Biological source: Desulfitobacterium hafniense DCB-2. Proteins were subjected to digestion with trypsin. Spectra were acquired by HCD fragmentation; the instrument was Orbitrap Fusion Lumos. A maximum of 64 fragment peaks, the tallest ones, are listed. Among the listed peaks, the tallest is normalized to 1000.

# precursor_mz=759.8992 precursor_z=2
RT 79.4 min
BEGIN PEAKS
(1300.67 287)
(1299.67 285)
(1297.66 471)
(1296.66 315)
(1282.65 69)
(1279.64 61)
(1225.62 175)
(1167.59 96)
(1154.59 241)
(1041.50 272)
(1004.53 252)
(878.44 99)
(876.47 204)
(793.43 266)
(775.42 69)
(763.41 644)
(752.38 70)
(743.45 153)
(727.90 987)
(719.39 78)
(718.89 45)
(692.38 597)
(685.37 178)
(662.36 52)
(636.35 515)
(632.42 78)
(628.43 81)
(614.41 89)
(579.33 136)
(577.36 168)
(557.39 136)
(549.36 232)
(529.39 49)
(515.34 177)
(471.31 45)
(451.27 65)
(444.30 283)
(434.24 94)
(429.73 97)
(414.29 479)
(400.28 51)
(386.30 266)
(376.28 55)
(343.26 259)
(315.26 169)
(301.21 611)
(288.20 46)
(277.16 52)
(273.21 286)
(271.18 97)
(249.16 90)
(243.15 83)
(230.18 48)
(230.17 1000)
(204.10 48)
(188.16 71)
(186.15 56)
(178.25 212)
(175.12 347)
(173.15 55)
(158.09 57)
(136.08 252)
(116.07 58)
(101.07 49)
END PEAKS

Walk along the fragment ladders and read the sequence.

The neutral mass is 1517.784 Da for the 2+ precursor at m/z 759.8992.

The y ladder begins at 19.018 (water plus a proton) and is read from the C-terminus:
y1 175.12: +156.10 = R
y2 288.20: +113.08 = L/I
y3 451.27: +163.07 = Y
y4 579.33: +128.06 = Q
The last y ion falls 939.46 short of MH+, which corresponds to a gap that this step does not resolve

The b ions, taken from the N-terminus, build up from a proton (1.007):
b1 301.21: +300.20 = A with the terminal +229.16
b2 414.29: +113.08 = L/I
b3 577.36: +163.07 = Y
b4 692.38: +115.02 = D
b5 793.43: +101.05 = T

The complement of y 579.33 lies 147.04 from b 793.43: M(+15.99)

So the match is (tmt)-AIYDTM(ox)QYIR, and its mass works out to 1517.775 Da. The ladders do not distinguish L from I.

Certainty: 99%
Fragment matches:
ion	m/z
immonium Q	101.07
immonium Y	136.08
y(1)-NH3	158.09
y(1)	175.12
cleaved tag	230.17
y(2)-NH3	271.18
a(1)	273.21
y(2)	288.20
b(1)	301.21
a(2)	386.30
b(2)	414.29
y(3)-NH3	434.24
y(3)	451.27
a(3)	549.36
b(3)	577.36
y(4)	579.33
y(5)-CH4SO	662.36
b(4)	692.38
precursor-CH4SO^2	727.90
y(6)-CH4SO	763.41
b(5)-H2O	775.42
b(5)	793.43
b(6)-CH4SO	876.47
y(7)-CH4SO	878.44
b(7)-CH4SO	1004.53
y(8)-CH4SO	1041.50
y(9)-CH4SO	1154.59
b(8)-CH4SO	1167.59